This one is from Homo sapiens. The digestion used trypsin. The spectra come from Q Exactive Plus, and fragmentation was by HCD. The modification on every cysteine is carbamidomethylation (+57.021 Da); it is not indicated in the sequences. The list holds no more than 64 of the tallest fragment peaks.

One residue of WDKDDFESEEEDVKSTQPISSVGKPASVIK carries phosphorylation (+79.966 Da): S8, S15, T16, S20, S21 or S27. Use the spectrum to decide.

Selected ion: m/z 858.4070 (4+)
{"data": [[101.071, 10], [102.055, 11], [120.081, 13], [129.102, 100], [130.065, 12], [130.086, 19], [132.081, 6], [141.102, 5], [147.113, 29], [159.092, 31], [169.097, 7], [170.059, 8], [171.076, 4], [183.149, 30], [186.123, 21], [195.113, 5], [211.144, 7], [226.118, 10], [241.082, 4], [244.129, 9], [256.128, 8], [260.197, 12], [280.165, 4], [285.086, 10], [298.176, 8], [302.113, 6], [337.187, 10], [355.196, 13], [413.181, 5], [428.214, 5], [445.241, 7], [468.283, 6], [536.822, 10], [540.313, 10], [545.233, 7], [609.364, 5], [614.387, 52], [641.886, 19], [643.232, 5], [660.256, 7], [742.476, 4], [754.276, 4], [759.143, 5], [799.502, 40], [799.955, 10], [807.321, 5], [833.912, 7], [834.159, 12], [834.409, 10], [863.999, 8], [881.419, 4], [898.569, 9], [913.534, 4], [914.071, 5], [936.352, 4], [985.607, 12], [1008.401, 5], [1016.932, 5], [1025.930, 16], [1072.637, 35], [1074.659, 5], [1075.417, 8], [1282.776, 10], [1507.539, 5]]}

It is S8, and not S15, that fits y18^3 at 609.364, y16^2 at 799.955 and y17^2 at 863.999. The site that agrees with y18^3 at 609.364, y16^2 at 799.955 and y17^2 at 863.999 is S8 and not T16. Evidence: y13^2 at 641.886, y16^2 at 799.955 and y11 at 1072.637. Fits S8. Does not fit S20. Result: site S8, WDKDDFES(ph)EEEDVKSTQPISSVGKPASVIK.

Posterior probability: 99%
Interpreted peaks:
129.102: y1-18
614.387: y6
799.502: y8
1072.637: y11
159.092: W immonium
183.149: int(PI-28)
147.113: y1
186.123: int(GK)
130.086: y1-17
641.886: y13^2
1025.930: b17-98^2
355.196: int(PASV)
120.081: F immonium
834.159: precursor-98^4 M+1
985.607: y10
260.197: y2
102.055: E immonium
799.955: y16^2
1282.776: y13
834.409: precursor-98^4 M+2
101.071: Q immonium
536.822: y11^2
226.118: int(QP)
898.569: y9
244.129: int(DK)
863.999: y17^2
256.128: int(PAS)
298.176: int(PIS)
545.233: b4
660.256: b5
169.097: int(PA)
211.144: int(PI)
833.912: precursor-98^4
445.241: int(KSTQ)
302.113: b2
468.283: int(PASVI)
609.364: y18^3
1507.539: b12-98
807.321: b6
413.181: b3-17
643.232: b5-17
141.102: int(PA-28)
913.534: y18^2
742.476: y7
754.276: b12-98^2
280.165: int(PIS-18)